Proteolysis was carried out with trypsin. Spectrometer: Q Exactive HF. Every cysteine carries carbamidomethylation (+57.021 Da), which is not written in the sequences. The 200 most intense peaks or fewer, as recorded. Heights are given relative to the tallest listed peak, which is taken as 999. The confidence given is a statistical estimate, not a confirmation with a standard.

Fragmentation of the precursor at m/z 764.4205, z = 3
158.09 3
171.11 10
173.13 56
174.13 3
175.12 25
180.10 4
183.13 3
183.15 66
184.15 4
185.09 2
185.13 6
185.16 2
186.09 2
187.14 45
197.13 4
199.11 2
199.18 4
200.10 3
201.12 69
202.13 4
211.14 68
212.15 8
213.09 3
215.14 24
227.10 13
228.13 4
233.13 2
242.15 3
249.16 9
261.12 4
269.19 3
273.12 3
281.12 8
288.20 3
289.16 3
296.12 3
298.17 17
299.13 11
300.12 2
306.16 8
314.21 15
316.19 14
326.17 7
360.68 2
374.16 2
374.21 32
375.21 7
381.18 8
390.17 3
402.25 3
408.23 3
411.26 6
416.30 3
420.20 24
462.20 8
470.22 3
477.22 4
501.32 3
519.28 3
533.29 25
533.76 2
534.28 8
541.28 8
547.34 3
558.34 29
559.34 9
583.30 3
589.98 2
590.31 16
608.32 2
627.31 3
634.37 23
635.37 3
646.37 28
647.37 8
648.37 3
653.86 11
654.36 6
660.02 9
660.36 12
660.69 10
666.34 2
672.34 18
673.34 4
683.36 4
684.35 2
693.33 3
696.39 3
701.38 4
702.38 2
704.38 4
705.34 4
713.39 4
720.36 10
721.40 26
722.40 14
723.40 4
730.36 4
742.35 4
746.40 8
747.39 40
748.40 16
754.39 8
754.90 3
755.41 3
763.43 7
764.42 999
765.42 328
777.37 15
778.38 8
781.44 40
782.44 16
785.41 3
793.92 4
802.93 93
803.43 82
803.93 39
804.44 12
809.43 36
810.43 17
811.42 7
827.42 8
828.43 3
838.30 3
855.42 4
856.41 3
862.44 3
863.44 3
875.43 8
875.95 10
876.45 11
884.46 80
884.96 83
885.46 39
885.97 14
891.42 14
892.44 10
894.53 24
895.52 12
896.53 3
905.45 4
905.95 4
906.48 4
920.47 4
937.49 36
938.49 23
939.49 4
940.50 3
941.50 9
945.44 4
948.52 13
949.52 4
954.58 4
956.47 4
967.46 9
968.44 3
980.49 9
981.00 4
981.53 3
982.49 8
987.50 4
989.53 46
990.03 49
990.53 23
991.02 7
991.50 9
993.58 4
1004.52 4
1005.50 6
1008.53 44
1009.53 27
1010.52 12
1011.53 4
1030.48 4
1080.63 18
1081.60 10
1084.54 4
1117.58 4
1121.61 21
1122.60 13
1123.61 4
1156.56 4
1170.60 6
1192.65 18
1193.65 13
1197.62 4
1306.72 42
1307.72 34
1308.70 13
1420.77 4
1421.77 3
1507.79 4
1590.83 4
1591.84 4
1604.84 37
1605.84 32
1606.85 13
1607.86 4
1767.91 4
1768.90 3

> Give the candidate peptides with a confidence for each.
SIIPIYPSNPESVIFSMLRK
Confidence in the match: 0.99

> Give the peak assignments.
416.30 = y3 | 547.34 = y4 | 634.37 = y5 | 781.44 = y6 | 894.53 = y7 | 993.58 = y8 | 1080.63 = y9 | 1306.72 = y11 | 653.86 = y11(2+) | 1420.77 = y12 | 1507.79 = y13 | 754.39 = y13(2+) | 1604.84 = y14 | 802.93 = y14(2+) | 1767.91 = y15 | 884.46 = y15(2+) | 989.53 = y17(2+) | 660.02 = y17(3+) | 201.12 = b2 | 314.21 = b3 | 411.26 = b4 | 793.92 = y14-18(2+) | 875.95 = y15-17(2+) | 981.00 = y17-17(2+) | 173.13 = a2 | 764.42 = prec(3+) | 281.12 = internal PSN-18 | 299.13 = internal PSN | 374.21 = internal PIY | 462.20 = internal YPSN | 672.34 = internal PIYPSN | 174.13 = a2 iso1 | 202.13 = b2 iso1 | 375.21 = internal PIY iso1 | 635.37 = y5 iso1 | 654.36 = y11(2+) iso1 | 660.36 = y17(3+) iso1 | 660.69 = y17(3+) iso2 | 673.34 = internal PIYPSN iso1 | 754.90 = y13(2+) iso1 | 755.41 = y13(2+) iso2 | 782.44 = y6 iso1 | 803.43 = y14(2+) iso1 | 803.93 = y14(2+) iso2 | 876.45 = y15-17(2+) iso1 | 884.96 = y15(2+) iso1 | 885.46 = y15(2+) iso2 | 885.97 = y15(2+) iso3 | 990.03 = y17(2+) iso1 | 990.53 = y17(2+) iso2 | 991.02 = y17(2+) iso3 | 1307.72 = y11 iso1 | 1421.77 = y12 iso1 | 1605.84 = y14 iso1 | 1606.85 = y14 iso2 | 1768.90 = y15 iso1